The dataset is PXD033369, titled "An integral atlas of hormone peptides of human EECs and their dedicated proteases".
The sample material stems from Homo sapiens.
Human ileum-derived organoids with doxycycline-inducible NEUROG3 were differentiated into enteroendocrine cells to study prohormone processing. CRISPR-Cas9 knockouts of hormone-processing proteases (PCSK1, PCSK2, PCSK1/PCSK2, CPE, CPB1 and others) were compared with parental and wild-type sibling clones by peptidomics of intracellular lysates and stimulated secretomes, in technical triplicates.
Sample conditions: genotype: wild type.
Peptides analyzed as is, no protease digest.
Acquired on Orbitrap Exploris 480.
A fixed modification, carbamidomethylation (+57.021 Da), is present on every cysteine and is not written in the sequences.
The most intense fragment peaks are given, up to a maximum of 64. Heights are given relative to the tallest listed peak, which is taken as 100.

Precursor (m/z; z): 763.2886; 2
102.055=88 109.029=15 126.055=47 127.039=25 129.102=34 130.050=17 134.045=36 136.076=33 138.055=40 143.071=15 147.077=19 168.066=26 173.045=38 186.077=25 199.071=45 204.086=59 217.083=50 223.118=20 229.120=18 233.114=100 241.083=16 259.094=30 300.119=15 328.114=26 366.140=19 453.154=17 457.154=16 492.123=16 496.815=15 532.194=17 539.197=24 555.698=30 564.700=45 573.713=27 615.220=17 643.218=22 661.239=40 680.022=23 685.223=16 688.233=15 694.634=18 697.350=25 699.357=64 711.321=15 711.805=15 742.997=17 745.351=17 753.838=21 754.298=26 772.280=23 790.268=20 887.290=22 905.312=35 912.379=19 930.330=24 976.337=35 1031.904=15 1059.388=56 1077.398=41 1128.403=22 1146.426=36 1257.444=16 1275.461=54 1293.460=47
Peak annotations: y_1 = 134.045 | y_2 = 233.114 | b_2 = 217.083 | b_5 = 532.194 | b_6 = 661.239 | b_7 = 790.268 | b_8 = 905.312 | b_9 = 976.337 | b_10 = 1077.398 | b_12 = 1293.460 | b_2-H2O = 199.071 | b_3-H2O = 328.114 | b_4-H2O = 457.154 | b_6-H2O = 643.218 | b_8-H2O = 887.290 | b_10-H2O = 1059.388 | b_11-H2O = 1146.426 | b_12-H2O = 1275.461 | a_1 = 102.055 | int EV = 229.120 | int EE-H2O = 241.083 | int EE = 259.094
Interpretation: ESEEGEEDATSEVD
Estimated confidence: 99%
PTMs: none | Chemical formula: C58H88N14O34 | Calculated monoisotopic mass: 1524.5587 Da | Mass error: +2.6 ppm | Intensity explained: 45% | Cleavages seen: 9 of 13 | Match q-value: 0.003 | Taxon: Homo sapiens | Neutral mass: 1524.563 Da | Stretches of unproven order: E1-S2, E3-G5, S11-E12